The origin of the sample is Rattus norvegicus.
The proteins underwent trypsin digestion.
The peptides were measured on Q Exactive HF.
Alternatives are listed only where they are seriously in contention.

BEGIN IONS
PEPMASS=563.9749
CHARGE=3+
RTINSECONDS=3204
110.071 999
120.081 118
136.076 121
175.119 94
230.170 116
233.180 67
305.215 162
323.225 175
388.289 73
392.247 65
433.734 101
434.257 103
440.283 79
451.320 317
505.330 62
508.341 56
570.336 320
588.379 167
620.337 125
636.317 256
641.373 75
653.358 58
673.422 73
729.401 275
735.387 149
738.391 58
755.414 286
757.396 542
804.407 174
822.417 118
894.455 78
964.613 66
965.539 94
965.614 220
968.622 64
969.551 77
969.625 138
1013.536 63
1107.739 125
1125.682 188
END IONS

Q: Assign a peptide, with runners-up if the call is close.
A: [TMTpro]-DSEVSLNAPAINR
Confidence in the match: 98%

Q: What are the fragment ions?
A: y5 = 570.336, y7 = 755.414, b3 = 636.317, b5-H2O = 804.407, tag ion = 305.215, b4 = 735.387, b5 = 822.417, y1 = 175.119, y6 = 641.373, a1 = 392.247, y7-NH3 = 738.391

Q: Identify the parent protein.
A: NHS-like 1 (Nhsl1, A0A8I6ASC1), residues 571 to 583.

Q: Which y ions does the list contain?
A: y1, y5, y6 and y7.

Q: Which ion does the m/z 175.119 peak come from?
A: The annotation at m/z 175.119 is y1, which stands for the last residue (R), charge 1+.

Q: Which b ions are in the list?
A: b3, b4 and b5.